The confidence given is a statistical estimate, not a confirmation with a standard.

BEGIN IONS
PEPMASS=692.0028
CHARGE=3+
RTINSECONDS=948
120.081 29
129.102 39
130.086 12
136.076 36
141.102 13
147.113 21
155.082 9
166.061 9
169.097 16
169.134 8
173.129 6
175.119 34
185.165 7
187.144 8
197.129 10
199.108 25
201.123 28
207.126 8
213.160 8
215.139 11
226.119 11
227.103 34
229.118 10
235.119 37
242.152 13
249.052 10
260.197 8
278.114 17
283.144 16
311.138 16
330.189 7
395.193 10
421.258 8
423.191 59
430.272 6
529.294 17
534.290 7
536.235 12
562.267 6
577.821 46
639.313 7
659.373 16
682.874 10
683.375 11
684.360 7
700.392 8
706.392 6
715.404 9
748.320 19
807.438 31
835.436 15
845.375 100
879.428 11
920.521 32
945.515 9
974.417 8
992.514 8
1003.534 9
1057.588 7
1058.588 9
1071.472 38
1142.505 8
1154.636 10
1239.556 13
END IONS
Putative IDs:
- FYIQSPVPAPEPGENTGDR	secure
Modifications: none | Monoisotopic mass: 2072.9803 Da | Mass error: +3.0 ppm | Intensity explained: 42% | Backbone bonds with an ion: 9 of 18 | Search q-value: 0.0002 | Order not fixed by the main ion series: F1-Y2, I3-S5, P6-V7, G13-D18
Peak identities: 120.081 -> immonium F, 136.076 -> immonium Y, 175.119 -> y1, 283.144 -> a2, 311.138 -> b2, 395.193 -> int PAPE, 423.191 -> y8^2+, 536.235 -> y10^2+, 639.313 -> b5, 748.320 -> y7, 807.438 -> a7, 835.436 -> b7, 845.375 -> y8, 974.417 -> y9, 1003.534 -> b9, 1071.472 -> y10, 1142.505 -> y11, 1239.556 -> y12

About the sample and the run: Recorded for this sample: strain: H9c2. The protease here was trypsin. Fragmented using HCD.